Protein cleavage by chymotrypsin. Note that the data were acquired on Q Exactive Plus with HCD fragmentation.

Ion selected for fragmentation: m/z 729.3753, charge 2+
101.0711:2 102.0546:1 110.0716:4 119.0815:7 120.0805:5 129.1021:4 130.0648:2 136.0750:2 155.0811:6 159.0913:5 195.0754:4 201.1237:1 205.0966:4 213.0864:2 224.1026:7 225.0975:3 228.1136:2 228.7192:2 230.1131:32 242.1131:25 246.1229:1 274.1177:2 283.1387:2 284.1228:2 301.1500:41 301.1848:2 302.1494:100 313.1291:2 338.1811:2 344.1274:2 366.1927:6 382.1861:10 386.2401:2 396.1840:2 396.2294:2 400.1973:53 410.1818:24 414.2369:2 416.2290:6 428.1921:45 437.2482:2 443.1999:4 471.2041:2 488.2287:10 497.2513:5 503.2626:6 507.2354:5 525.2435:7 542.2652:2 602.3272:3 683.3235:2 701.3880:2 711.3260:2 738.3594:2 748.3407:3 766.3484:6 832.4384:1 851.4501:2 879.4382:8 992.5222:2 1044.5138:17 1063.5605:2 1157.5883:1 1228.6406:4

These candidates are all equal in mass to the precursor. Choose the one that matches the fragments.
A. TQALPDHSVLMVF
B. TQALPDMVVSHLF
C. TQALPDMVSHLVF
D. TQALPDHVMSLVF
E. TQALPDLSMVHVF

Candidate B.

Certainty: 99%
Interpreted peaks:
101.0711 → imm. Q
110.0716 → imm. H
120.0805 → imm. F
213.0864 → b2-17
230.1131 → b2
283.1387 → b3-18
284.1228 → b3-17
301.1500 → b3
338.1811 → int SHL
344.1274 → int PDM
386.2401 → a4
396.2294 → b4-18
414.2369 → b4
416.2290 → y3
437.2482 → int VSHL
503.2626 → y4
542.2652 → int PDMVV
602.3272 → y5
701.3880 → y6
832.4384 → y7
1044.5138 → y9
1157.5883 → y10
1228.6406 → y11